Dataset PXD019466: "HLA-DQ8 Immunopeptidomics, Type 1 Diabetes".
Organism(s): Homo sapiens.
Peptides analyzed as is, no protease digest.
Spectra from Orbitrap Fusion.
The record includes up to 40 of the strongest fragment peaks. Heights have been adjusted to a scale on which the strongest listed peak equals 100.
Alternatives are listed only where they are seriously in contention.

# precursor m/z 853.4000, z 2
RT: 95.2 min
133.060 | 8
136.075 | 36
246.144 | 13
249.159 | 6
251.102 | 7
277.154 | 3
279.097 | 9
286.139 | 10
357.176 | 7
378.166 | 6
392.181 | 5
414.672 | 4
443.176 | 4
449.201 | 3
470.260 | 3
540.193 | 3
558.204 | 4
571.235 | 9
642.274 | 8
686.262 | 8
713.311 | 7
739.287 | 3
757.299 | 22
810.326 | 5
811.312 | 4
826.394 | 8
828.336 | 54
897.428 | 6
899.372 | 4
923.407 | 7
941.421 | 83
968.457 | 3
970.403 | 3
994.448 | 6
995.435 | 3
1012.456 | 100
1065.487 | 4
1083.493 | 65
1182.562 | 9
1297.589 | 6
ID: DPDTEQAALAAVDYIN
ID confidence: 0.99
Chemical formula: C73H112N18O29
Calculated mass: 1704.7843 Da
Share of listed intensity explained: 93%
Cleavages seen: 11 of 15
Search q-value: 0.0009
Measured neutral mass: 1704.785 Da
Order taken from the database: D1-E5
What each peak is:
| m/z | ion |
|---|---|
| 133.060 | y1 |
| 136.075 | imm. Y |
| 246.144 | y2 |
| 249.159 | internal YI-CO |
| 251.102 | internal DY-CO |
| 277.154 | internal YI |
| 279.097 | internal DY |
| 286.139 | internal AVD |
| 357.176 | internal AAVD |
| 378.166 | internal VDY |
| 392.181 | y3-NH3 |
| 443.176 | internal PDTE |
| 449.201 | internal AVDY |
| 540.193 | b5-H2O |
| 558.204 | b5 |
| 571.235 | internal PDTEQ |
| 642.274 | internal PDTEQA |
| 686.262 | b6 |
| 739.287 | b7-H2O |
| 757.299 | b7 |
| 810.326 | b8-H2O |
| 811.312 | b8-NH3 |
| 828.336 | b8 |
| 923.407 | b9-H2O |
| 941.421 | b9 |
| 994.448 | b10-H2O |
| 995.435 | b10-NH3 |
| 1012.456 | b10 |
| 1065.487 | b11-H2O |
| 1083.493 | b11 |
| 1182.562 | b12 |
| 1297.589 | b13 |